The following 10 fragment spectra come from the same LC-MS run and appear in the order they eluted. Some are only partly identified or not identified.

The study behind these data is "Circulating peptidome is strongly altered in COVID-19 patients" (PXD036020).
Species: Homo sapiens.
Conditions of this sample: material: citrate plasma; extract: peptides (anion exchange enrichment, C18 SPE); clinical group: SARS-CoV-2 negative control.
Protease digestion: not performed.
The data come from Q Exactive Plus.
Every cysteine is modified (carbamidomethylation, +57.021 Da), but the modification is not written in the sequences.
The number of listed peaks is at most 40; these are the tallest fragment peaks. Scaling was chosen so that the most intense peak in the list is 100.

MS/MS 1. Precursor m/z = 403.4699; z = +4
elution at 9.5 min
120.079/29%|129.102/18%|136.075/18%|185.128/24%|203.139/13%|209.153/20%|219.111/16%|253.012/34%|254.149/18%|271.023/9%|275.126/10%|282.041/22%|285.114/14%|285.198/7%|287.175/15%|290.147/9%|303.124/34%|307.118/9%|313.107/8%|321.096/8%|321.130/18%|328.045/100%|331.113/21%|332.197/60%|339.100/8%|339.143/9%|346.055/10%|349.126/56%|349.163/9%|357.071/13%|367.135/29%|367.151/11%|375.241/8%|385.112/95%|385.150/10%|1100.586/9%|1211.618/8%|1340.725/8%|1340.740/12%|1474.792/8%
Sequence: KVGPEADKYRLTYA
Match probability: 60%
Could also be: none in contention
What each peak is:
1100.586 → y9
285.198 → b3
1211.618 → y10-H2O
1340.725 → b12-H2O
136.075 → immonium Y

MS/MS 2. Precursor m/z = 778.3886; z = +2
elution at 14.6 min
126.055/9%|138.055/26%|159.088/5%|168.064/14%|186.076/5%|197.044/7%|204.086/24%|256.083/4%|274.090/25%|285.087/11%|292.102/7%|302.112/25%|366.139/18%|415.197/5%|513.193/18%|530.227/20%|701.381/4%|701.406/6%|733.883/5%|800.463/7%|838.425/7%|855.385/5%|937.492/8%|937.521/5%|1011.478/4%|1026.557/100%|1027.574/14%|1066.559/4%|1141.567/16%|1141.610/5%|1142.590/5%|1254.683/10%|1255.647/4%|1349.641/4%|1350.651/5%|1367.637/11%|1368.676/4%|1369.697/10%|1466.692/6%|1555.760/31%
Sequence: WDLDPEVRPTSAVA
Match probability: 99%
Could also be: none in contention
What each peak is:
701.406 → y7
800.463 → y8
1026.557 → y10
1141.567 → y11
1254.683 → y12
1369.697 → y13
302.112 → b2
415.197 → b3
530.227 → b4
855.385 → b7
1011.478 → b8
1367.637 → b12
1349.641 → b12-H2O
1350.651 → b12-NH3

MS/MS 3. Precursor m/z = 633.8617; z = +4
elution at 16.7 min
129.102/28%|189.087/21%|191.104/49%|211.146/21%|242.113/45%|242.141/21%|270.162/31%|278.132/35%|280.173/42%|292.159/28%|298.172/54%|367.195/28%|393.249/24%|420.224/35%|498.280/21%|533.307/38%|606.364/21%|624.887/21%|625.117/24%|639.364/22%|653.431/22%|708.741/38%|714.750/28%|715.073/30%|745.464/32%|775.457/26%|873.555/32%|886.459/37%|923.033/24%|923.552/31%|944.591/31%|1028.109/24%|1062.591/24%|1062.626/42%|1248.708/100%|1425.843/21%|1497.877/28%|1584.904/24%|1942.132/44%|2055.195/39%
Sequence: YKQLVLKAPDKNVIFSPLSISTA
Match probability: 99%
Could also be: none in contention
What each peak is:
191.104 → y2
278.132 → y3
420.224 → b3
533.307 → b4
745.464 → b6
873.555 → b7
944.591 → b8
1497.877 → b13
923.033 → b16^2
1942.132 → b17
2055.195 → b18
1028.109 → b18^2
714.750 → b19^3
1062.626 → b19-H2O^2
189.087 → internal ST

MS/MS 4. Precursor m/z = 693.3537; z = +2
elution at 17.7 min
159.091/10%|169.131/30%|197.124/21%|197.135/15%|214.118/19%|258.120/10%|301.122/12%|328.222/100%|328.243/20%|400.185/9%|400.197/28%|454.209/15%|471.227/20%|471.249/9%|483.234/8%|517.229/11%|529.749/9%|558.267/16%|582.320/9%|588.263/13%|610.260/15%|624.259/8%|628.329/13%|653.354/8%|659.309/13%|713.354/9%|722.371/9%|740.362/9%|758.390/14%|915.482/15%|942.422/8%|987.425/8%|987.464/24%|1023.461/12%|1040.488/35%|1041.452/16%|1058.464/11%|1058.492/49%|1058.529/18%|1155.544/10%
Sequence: VNWASSINDAPVL
Match probability: 99%
Could also be: none in contention
What each peak is:
328.222 → y3
628.329 → y6
915.482 → y9
214.118 → b2
400.197 → b3
471.227 → b4
558.267 → b5
758.390 → b7
987.464 → b9
1058.492 → b10
1155.544 → b11
454.209 → b4-NH3
740.362 → b7-H2O
1040.488 → b10-H2O
1041.452 → b10-NH3
159.091 → immonium W

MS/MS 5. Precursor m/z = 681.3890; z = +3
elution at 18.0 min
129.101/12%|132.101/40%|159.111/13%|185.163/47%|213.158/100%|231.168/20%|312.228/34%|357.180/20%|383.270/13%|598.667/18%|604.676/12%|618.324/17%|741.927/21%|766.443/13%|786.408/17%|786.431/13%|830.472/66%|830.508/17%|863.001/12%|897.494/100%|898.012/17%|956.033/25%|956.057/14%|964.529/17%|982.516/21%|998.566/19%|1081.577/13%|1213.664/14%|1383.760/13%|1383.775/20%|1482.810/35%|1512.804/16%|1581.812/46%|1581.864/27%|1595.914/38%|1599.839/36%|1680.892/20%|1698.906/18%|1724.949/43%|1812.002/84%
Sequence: IVVAGKFDPAKLDQIESVI
Match probability: 99%
Could also be: none in contention
What each peak is:
132.101 → y1
231.168 → y2
213.158 → b2
312.228 → b3
383.270 → b4
830.472 → b8
998.566 → b10
1482.810 → b14
741.927 → b14^2
1595.914 → b15
1724.949 → b16
1812.002 → b17
956.033 → b18^2
897.494 → b17-H2O^2
185.163 → a2

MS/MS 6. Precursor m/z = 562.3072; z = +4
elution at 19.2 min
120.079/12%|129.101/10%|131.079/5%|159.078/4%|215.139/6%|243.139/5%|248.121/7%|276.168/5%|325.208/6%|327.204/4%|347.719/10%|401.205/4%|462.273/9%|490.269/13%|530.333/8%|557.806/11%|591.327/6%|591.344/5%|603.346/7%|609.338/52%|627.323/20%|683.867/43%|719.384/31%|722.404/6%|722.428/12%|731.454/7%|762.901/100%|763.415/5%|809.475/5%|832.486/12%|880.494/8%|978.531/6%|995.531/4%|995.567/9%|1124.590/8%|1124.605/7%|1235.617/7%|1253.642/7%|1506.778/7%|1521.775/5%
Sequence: FKVSFLSALEEYTKKLNTQ
Match probability: 99%
Could also be: none in contention
What each peak is:
248.121 → y2
603.346 → y5
731.454 → y6
832.486 → y7
995.567 → y8
1124.590 → y9
1253.642 → y10
627.323 → y10^2
683.867 → y11^2
719.384 → y12^2
762.901 → y13^2
276.168 → b2
462.273 → b4
609.338 → b5
722.428 → b6
880.494 → b8
591.327 → b15^3
978.531 → y8-NH3
1235.617 → y10-H2O
1506.778 → y13-H2O
557.806 → precursor-H2O^4
159.078 → internal SA
401.205 → internal SALE
120.079 → immonium F

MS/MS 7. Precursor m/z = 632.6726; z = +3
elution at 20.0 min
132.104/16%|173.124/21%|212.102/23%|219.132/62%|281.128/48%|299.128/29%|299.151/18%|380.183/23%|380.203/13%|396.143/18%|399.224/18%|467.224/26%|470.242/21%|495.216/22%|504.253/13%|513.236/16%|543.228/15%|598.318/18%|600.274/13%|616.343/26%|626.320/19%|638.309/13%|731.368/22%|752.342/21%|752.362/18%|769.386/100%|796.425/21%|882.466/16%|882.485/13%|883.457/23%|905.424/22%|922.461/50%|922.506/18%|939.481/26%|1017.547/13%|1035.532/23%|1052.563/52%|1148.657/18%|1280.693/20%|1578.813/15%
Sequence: ILNEANNLGLLDPNSVSL
Match probability: 99%
Could also be: none in contention
What each peak is:
132.104 → y1
219.132 → y2
731.368 → y7
769.386 → b7
882.466 → b8
939.481 → b9
1052.563 → b10
1280.693 → b12
1578.813 → b15
598.318 → y6-H2O
638.309 → b6-NH3
752.362 → b7-NH3
922.461 → b9-NH3
1035.532 → b10-NH3
212.102 → internal PN
399.224 → internal GLLD

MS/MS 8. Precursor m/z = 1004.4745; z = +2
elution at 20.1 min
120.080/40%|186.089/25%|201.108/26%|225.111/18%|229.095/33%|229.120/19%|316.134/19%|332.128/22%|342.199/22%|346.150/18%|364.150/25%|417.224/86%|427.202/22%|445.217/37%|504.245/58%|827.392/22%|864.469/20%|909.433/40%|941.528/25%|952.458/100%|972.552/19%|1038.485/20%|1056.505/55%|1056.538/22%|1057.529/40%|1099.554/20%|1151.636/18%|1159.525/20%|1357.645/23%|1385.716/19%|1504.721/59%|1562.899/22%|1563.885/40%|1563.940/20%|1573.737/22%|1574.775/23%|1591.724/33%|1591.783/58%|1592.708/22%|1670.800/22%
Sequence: FDTASTGKTFPGFFSPMLG
Match probability: 90%
Could also be: none in contention
What each peak is:
417.224 → y4
504.245 → y5
952.458 → y9
1385.716 → y13
364.150 → b3
909.433 → b9
1056.505 → b10
1357.645 → b13
1504.721 → b14
1591.724 → b15
1038.485 → b10-H2O
1573.737 → b15-H2O
1670.800 → b16-H2O
316.134 → internal SPM
120.080 → immonium F

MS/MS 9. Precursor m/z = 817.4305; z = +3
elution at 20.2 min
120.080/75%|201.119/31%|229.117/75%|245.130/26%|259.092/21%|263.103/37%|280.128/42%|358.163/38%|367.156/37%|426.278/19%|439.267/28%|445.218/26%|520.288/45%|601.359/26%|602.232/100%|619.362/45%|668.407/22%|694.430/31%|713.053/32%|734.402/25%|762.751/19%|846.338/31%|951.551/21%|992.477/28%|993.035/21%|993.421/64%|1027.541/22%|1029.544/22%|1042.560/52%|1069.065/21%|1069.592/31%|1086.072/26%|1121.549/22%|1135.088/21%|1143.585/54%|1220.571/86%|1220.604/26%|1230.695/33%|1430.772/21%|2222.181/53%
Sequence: VEEEDPFFKVPVNKLAAAVSNF
Match probability: 90%
Could also be: none in contention
What each peak is:
280.128 → y2
367.156 → y3
1230.695 → y12
2222.181 → y20
229.117 → b2
358.163 → b3
602.232 → b5
846.338 → b7
993.421 → b8
1220.571 → b10
993.035 → b18^2
1042.560 → b19^2
1086.072 → b20^2
263.103 → y2-NH3
245.130 → internal PF
259.092 → internal EE
439.267 → internal PVNK
619.362 → internal PFFKV
120.080 → immonium F

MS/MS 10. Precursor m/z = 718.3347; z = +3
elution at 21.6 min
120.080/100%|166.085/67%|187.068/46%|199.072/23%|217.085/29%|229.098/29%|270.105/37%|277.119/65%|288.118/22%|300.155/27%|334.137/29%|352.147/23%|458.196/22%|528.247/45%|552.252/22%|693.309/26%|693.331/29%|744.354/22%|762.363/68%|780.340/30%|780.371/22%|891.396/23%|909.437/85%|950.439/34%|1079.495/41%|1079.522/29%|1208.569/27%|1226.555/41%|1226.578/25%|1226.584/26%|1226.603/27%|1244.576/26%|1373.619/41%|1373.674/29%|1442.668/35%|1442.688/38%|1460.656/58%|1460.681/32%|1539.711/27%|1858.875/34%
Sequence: DTASTGKTFP[Oxidation]GFFSPMLGEF
Match probability: 99%
Could also be: none in contention
What each peak is:
166.085 → y1
352.147 → y3
693.331 → y6
780.371 → y7
1244.576 → y11
217.085 → b2
288.118 → b3
762.363 → b8
909.437 → b9
1079.495 → b11
1226.578 → b12
1373.619 → b13
1460.681 → b14
1858.875 → b18
277.119 → y2-H2O
334.137 → y3-H2O
1226.555 → y11-H2O
199.072 → b2-H2O
270.105 → b3-H2O
458.196 → b5-H2O
744.354 → b8-H2O
1208.569 → b12-H2O
1442.668 → b14-H2O
1539.711 → b15-H2O
300.155 → internal LGE
552.252 → internal P[Oxidation]GFFS
120.080 → immonium F